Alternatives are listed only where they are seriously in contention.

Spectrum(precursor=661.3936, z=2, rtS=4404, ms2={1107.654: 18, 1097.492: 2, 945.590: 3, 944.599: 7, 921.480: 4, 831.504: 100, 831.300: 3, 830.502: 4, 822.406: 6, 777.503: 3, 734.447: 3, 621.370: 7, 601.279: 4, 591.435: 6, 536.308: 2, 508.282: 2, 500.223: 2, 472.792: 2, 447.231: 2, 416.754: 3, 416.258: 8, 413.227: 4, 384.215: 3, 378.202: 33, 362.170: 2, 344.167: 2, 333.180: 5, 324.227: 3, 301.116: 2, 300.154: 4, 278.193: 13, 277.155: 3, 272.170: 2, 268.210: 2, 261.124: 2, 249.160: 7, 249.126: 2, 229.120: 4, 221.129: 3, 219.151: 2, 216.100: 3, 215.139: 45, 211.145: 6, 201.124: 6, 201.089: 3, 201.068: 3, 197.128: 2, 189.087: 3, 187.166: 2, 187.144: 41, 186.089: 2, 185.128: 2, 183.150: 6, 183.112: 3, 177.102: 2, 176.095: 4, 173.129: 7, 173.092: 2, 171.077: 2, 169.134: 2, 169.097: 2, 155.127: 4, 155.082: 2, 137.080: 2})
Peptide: TLYIPILTEPR(+6.02) (very high)
Modified residues: a heavy SILAC label on R11; Mass error: -1.7 ppm; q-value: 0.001; Protein's organism: Homo sapiens; Measured neutral mass: 1320.773 Da; Order not fixed by the main ion series: T1-L2, T8-E9, P10-R11
What each peak is: int(IP-CO) at 183.150; a2 at 187.144; b2-H2O at 197.128; int(IP) at 211.145; b2 at 215.139; int(LY-CO) at 249.160; int(LY) at 277.155; y2 at 278.193; int(IPI) at 324.227; b3 at 378.202; y7 2+ at 416.258; y8 2+ at 472.792; y4 at 508.282; y5 at 621.370; y6 at 734.447; y7 at 831.504; y8 at 944.599; y9 at 1107.654

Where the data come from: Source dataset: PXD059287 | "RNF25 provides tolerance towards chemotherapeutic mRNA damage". Sampled organism(s): Homo sapiens. Recorded for this sample: strain: HAP1; material: cells; dose: 5 µM; time: 4 hours; extract: diGly (ubiquitin remnant) peptide enrichment. For digestion, trypsin was used. Precursors were fragmented using HCD; instrument: Q Exactive Plus.